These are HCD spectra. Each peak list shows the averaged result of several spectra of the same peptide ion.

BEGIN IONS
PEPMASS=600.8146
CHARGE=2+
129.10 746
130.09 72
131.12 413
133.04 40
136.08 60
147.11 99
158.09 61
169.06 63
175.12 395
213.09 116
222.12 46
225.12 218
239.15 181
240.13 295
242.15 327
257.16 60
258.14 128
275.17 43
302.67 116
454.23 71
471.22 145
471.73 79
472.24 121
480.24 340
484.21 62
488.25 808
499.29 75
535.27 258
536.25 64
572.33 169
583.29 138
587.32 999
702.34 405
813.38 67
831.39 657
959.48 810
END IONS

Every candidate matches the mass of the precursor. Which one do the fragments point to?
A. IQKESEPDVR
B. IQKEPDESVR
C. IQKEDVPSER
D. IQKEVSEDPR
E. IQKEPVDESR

Pick C, IQKEDVPSER. Count the b and y ions that match: 7 for A, 7 for B, 9 for C, 7 for D and 7 for E.

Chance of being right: 99%
Annotated peaks:
175.12,y1
488.25,y4
587.32,y5
702.34,y6
831.39,y7
959.48,y8
480.24,y8²⁺
242.15,b2
499.29,b4
158.09,y1-NH3
471.22,y4-NH3
813.38,y7-H2O
471.73,y8-NH3²⁺
535.27,y9-H2O²⁺
225.12,b2-NH3
240.13,int KE-H2O
257.16,int QK
258.14,int KE
472.24,int KEDV